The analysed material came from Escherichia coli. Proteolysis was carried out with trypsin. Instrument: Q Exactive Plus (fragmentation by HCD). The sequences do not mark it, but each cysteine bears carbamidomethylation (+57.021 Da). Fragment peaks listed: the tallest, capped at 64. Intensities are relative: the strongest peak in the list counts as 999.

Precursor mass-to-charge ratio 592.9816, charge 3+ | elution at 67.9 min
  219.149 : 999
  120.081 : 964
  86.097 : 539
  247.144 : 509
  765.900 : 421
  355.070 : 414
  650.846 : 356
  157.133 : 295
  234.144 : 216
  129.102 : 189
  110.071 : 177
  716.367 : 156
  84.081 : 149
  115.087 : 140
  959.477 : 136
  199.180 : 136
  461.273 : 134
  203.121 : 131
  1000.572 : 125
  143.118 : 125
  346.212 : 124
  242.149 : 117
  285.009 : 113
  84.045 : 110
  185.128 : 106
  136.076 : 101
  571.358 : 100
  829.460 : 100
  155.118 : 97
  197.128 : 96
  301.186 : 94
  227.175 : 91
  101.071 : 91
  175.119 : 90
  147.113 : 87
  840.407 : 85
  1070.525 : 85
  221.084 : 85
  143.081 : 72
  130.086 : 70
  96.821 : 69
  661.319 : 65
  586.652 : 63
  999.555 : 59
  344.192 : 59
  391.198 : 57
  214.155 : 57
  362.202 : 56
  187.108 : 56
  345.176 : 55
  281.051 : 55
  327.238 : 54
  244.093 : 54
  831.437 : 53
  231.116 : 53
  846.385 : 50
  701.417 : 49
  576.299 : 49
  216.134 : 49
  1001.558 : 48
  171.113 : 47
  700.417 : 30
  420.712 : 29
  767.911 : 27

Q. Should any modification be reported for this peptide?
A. No, there is none to report.

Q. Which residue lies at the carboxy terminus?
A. Residue: lysine (K).

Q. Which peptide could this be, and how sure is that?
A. FVVMPGRDTVVDVQSK (prob. 99%)

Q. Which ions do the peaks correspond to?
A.
Imm-Q-NH3: 84.045
Imm-K-NH3: 84.081
Imm-Q: 101.071
Imm-F: 120.081
y1-H2O: 129.102
y1-NH3: 130.086
y1: 147.113
int. VM-CO: 203.121
y2-H2O: 216.134
a2: 219.149
int. VM: 231.116
y2: 234.144
b2: 247.144
y3-H2O: 344.192
y3-NH3: 345.176
b3: 346.212
y3: 362.202
y4: 461.273
y5: 576.299
y12 2+: 650.846
y13 2+: 716.367
y14 2+: 765.900

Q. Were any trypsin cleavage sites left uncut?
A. 1; cleavage was missed after R7.

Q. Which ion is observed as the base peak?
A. The signal at m/z 219.149 corresponds to a2, namely the first 2 residues (FV), charge 1+, minus CO.

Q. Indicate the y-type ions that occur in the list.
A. y1, y2, y3, y4, y5, y12, y13 and y14.

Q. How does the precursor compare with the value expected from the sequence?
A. Using the theoretical m/z of 592.9819, one obtains an error of -0.6 ppm.